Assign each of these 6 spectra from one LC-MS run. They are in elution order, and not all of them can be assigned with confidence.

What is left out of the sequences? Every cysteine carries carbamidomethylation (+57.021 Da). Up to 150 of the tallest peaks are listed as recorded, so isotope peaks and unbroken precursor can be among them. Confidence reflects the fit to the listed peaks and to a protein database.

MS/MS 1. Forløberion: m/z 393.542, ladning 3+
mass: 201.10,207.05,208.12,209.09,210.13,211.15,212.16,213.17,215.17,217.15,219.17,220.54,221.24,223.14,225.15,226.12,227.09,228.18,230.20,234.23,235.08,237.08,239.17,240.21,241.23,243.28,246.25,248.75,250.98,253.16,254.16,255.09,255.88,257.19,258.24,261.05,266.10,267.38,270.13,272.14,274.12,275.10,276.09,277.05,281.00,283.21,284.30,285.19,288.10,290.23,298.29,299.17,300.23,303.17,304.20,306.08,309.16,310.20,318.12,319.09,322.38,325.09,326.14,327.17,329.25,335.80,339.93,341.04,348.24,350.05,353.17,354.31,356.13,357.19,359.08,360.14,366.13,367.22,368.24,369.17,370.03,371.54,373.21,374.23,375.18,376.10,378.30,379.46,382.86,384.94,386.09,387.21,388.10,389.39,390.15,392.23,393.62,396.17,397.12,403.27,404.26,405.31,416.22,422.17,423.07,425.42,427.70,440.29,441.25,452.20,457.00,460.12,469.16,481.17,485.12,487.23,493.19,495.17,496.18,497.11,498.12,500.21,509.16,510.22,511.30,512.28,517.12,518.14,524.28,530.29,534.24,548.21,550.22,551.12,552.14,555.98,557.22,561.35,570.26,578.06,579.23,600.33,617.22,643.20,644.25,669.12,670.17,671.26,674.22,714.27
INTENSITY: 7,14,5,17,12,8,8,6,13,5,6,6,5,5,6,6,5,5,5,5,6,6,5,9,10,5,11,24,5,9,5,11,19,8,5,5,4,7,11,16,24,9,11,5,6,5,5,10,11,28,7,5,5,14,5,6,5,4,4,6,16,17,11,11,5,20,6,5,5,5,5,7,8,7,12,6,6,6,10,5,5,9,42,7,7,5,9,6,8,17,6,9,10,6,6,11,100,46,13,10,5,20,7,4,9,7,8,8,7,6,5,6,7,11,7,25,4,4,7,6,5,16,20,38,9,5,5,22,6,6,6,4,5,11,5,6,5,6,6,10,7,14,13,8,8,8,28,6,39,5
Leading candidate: QVD[Dehydrated]AICHVVR (highly likely, 85%); something unlisted (less likely, 15%)
PTMs: dehydration on D3
Monoisotopic mass: 1177.6026 Da
Bond coverage: 6 of 9
From protein: Ribosome-binding ATPase YchF (ychF, P37518)
Order not fixed by the main ion series: Q1-D3, V9-R10
Peak annotations:
| m/z | ion |
|---|---|
| 274.12 | y2 |
| 325.09 | b3 |
| 335.80 | y5++ |
| 373.21 | y3 |
| 374.23 | y3 iso1 |
| 396.17 | b4 |
| 397.12 | b4 iso1 |
| 509.16 | b5 |
| 510.22 | y4 |
| 511.30 | y4 iso1 |
| 670.17 | y5 |
| 671.26 | y5 iso1 |

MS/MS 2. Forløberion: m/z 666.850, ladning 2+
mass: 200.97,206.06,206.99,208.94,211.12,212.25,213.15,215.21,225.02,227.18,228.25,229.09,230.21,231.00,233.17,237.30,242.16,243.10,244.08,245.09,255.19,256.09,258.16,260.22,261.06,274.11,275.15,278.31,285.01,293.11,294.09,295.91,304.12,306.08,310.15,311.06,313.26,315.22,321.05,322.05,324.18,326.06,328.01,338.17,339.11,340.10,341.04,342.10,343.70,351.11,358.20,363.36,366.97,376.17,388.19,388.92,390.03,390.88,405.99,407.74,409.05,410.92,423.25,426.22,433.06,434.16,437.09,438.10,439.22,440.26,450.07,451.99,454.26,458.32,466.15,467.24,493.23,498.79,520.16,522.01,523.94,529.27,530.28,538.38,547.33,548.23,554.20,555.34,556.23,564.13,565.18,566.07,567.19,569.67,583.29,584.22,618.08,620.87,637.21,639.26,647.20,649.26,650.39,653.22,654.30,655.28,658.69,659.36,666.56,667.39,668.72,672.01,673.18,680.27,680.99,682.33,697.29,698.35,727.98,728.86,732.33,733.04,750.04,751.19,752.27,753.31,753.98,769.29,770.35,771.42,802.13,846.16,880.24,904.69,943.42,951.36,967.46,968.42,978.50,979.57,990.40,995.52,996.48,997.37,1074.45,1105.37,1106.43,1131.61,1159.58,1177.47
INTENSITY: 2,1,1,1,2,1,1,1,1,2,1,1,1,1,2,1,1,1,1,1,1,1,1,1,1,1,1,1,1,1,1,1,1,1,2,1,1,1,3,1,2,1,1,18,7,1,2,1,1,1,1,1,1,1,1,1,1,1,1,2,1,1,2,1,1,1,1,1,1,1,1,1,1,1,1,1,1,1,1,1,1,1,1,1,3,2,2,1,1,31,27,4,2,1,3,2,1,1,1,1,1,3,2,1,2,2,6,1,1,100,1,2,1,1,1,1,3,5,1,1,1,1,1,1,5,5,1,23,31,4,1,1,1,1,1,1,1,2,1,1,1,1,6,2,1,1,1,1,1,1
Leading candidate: RALLEADPEYR (almost certain, 99%)
PTMs: none
Monoisotopic mass: 1331.6834 Da
Bond coverage: 5 of 10
From protein: Small ribosomal subunit protein uS9 (rpsI, P21470)
Order not fixed by the main ion series: R1-L4, P8-E9, Y10-R11
Peak annotations:
| m/z | ion |
|---|---|
| 211.12 | b2-NH3 |
| 321.05 | y2-NH3 |
| 324.18 | b3-NH3 |
| 338.17 | y2 |
| 426.22 | a4 |
| 454.26 | b4 |
| 547.33 | y4-NH3 |
| 564.13 | y4 |
| 583.29 | b5 |
| 654.30 | b6 |
| 658.69 | precursor-NH3++ |
| 752.27 | b7-NH3 |
| 769.29 | b7 |
| 995.52 | b9 |

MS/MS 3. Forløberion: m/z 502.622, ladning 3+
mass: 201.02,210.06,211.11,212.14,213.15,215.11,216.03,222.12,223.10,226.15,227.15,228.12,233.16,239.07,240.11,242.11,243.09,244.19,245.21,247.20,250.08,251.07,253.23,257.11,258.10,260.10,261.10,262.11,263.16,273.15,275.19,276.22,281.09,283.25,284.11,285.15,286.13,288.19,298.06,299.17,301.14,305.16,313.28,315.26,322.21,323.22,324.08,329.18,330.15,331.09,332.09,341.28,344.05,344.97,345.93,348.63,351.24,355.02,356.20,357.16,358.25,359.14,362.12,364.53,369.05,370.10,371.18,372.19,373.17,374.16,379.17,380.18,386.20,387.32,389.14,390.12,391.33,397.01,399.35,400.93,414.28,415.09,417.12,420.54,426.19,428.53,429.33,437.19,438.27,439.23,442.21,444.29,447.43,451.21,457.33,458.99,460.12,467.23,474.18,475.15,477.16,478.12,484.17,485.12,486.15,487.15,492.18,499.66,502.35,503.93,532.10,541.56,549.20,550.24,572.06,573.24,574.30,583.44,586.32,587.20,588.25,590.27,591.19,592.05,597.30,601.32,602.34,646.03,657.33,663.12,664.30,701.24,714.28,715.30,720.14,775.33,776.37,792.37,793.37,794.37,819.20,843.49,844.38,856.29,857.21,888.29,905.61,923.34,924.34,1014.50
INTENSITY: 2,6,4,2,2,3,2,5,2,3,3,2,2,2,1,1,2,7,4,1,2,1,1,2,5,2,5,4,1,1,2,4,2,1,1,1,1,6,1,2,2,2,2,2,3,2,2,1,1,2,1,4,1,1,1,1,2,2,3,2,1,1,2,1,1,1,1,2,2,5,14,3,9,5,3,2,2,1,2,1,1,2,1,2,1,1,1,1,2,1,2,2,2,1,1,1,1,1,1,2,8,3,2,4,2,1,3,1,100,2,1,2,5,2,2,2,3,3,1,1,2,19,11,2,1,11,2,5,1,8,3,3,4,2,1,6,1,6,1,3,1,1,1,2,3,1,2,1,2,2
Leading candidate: KVLPYLENGIGFR (almost certain, 99%)
PTMs: none
Monoisotopic mass: 1504.8402 Da
Bond coverage: 9 of 12
From protein: DNA-directed RNA polymerase subunit beta (rpoB, P37870)
Order not fixed by the main ion series: K1-L3, F12-R13
Peak annotations:
| m/z | ion |
|---|---|
| 210.06 | b2-H2O |
| 322.21 | y2 |
| 341.28 | b3 |
| 379.17 | y3 |
| 380.18 | y3 iso1 |
| 438.27 | b4 |
| 492.18 | y4 |
| 549.20 | y5 |
| 550.24 | y5 iso1 |
| 601.32 | b5 |
| 602.34 | b5 iso1 |
| 663.12 | y6 |
| 664.30 | y6 iso1 |
| 714.28 | b6 |
| 715.30 | b6 iso1 |
| 792.37 | y7 |
| 793.37 | y7 iso1 |
| 843.49 | b7 |
| 1014.50 | b9 |

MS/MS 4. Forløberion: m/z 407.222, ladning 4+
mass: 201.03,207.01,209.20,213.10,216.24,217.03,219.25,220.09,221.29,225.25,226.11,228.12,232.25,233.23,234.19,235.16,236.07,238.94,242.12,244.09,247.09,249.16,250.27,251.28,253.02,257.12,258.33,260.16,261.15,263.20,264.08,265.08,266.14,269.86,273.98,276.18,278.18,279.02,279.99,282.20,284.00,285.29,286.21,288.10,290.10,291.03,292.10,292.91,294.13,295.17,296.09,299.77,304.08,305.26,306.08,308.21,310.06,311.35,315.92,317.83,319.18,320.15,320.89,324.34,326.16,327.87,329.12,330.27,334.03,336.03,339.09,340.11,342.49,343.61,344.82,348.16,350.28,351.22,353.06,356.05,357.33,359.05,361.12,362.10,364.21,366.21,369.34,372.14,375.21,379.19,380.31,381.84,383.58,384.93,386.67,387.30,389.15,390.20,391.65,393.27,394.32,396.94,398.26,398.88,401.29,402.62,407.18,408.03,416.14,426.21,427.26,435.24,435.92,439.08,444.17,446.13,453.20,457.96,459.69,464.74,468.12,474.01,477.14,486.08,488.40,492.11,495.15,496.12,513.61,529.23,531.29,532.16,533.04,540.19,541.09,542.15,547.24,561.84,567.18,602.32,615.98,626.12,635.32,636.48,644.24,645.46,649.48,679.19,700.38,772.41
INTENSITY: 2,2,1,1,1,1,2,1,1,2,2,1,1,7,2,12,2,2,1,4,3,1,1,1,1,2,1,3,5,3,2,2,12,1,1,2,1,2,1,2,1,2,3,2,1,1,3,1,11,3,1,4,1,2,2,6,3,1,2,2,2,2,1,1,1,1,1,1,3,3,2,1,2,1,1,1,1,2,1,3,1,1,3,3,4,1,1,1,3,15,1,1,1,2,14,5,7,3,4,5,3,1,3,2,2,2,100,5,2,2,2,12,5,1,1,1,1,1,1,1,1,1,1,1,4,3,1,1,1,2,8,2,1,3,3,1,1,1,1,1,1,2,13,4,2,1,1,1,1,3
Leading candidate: DKN[Deamidated]GDLLPHFITVR (highly likely, 95%)
PTMs: deamidation on N3
Monoisotopic mass: 1624.8573 Da
Bond coverage: 9 of 13
From protein: Glycine--tRNA ligase beta subunit (glyS, P54381)
Order not fixed by the main ion series: D1-K2, F10-I11, T12-R14
Peak annotations:
| m/z | ion |
|---|---|
| 226.11 | b2-H2O |
| 244.09 | b2 |
| 266.14 | b5++ |
| 359.05 | b3 |
| 375.21 | y3 |
| 379.19 | b7++ |
| 386.67 | y6++ |
| 416.14 | b4 |
| 435.24 | y7++ |
| 531.29 | b5 |
| 532.16 | b5 iso1 |
| 635.32 | y5 |
| 636.48 | y5 iso1 |
| 644.24 | b6 |
| 772.41 | y6 |

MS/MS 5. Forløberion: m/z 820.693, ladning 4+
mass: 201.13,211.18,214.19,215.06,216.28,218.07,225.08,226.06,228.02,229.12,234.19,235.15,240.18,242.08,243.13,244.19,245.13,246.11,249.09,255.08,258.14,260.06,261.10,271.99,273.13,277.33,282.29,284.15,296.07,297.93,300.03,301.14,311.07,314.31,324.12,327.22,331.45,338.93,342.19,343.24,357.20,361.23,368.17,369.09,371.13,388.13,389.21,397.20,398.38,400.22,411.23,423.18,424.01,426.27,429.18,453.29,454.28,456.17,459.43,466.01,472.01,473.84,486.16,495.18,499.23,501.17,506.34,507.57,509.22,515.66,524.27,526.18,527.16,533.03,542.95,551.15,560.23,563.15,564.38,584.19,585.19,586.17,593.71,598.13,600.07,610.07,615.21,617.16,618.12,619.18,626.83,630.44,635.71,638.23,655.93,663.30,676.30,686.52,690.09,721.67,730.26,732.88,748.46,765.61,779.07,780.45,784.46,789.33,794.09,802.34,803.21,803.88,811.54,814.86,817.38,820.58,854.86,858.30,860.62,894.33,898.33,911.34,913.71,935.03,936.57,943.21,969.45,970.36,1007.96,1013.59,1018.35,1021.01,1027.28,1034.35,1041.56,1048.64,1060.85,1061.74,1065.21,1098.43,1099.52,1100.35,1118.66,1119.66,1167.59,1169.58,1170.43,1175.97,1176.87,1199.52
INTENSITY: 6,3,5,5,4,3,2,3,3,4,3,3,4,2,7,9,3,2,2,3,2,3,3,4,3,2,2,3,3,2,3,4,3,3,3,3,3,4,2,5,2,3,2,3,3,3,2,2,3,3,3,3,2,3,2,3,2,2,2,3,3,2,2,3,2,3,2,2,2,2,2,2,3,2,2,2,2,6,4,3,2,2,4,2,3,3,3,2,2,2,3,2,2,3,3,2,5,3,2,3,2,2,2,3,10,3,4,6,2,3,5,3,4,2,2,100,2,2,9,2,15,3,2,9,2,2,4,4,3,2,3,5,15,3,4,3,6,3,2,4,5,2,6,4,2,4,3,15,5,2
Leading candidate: VTGSDQIEVNGLKVEREEPVYFLLYKPR at M+1 (about even, 60%); VTGSDQIEVN[Deamidated]GLKVEREEPVYFLLYKPR (less likely, 35%)
A deamidated peptide is hard to tell from a heavier isotope of the unmodified one.
From protein: Ribosomal large subunit pseudouridine synthase B (rluB, P35159)
Peak annotations (first sequence):
| m/z | ion |
|---|---|
| 201.13 | b2 |
| 258.14 | b3 |
| 271.99 | y2 |
| 400.22 | y3 |
| 563.15 | y4 |
| 676.30 | y5 |
| 789.33 | y6 |
| 936.57 | y7 |
| 969.45 | y15++ |
| 1060.85 | y27+++ |
| 1099.52 | y8 |
| 1118.66 | y18++ |
| 1175.97 | y19++ |

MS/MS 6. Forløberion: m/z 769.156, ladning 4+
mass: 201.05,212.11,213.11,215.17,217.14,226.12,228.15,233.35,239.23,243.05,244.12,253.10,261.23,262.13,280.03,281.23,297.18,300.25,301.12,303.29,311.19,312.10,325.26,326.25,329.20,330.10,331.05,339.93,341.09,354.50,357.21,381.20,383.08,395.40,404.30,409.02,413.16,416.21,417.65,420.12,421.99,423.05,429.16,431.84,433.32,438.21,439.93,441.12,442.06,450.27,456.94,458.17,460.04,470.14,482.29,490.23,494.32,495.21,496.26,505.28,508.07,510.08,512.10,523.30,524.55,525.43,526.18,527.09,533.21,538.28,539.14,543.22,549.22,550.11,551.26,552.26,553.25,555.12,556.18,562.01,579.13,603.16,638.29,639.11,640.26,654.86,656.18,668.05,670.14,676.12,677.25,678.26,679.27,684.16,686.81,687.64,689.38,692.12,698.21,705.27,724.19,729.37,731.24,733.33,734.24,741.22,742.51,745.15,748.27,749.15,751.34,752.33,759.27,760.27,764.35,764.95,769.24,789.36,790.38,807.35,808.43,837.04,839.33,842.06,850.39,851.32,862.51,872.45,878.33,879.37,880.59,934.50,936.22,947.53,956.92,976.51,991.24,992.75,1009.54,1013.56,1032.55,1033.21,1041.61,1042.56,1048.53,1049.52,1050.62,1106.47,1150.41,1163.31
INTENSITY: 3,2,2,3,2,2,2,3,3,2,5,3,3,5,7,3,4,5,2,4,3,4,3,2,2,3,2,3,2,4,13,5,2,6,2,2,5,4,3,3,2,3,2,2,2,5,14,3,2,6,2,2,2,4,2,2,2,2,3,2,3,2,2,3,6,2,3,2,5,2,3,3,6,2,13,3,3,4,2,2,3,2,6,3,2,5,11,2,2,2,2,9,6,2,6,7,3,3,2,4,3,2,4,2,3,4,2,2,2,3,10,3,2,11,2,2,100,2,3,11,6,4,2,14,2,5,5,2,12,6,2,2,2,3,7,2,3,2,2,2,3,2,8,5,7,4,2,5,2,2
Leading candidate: AAHTGLPTIFLYDHYPGGIGLAEEVFKR at M+1 (almost certain, 99%)
PTMs: none
Monoisotopic mass: 3071.5869 Da
Bond coverage: 16 of 27
From protein: Uncharacterized ATP-dependent helicase YprA (yprA, P50830)
Order not fixed by the main ion series: A1-H3, P7-I9, L11-D13, H14-Y15, P16-G18, F26-R28
Peak annotations:
| m/z | ion |
|---|---|
| 280.03 | b3 |
| 381.20 | b4 |
| 420.12 | b5-H2O |
| 431.84 | b9++ |
| 438.21 | b5 |
| 450.27 | y3 |
| 533.21 | b6-H2O |
| 549.22 | y4 |
| 550.11 | y4 iso1 |
| 551.26 | b6 |
| 552.26 | b6 iso1 |
| 678.26 | y5 |
| 686.81 | y13++ |
| 789.36 | y6-H2O |
| 807.35 | y6 |
| 808.43 | y6 iso1 |
| 837.04 | y15++ |
| 842.06 | b15-H2O++ or b24+++ |
| 851.32 | b15++ |
| 862.51 | b9 |
| 878.33 | y7 |
| 879.37 | y7 iso1 |
| 956.92 | b18++ |
| 1009.54 | b10 |
| 1041.61 | b20++ |
| 1048.53 | y9 |
| 1049.52 | y9 iso1 |
| 1106.47 | y19++ |

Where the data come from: The sample analysed here came from Bacillus subtilis subsp. subtilis NCIB 3610 = ATCC 6051 = DSM 10. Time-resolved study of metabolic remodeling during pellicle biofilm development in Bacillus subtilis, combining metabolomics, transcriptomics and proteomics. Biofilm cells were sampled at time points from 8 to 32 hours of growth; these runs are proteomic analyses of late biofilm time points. Conditions of this sample: strain: NCIB 3610; material: pellicle biofilm cells; time: 32 h. The proteins underwent trypsin digestion. Ion dissociation was performed by HCD. Expect fragment mass errors of up to 0.5 m/z.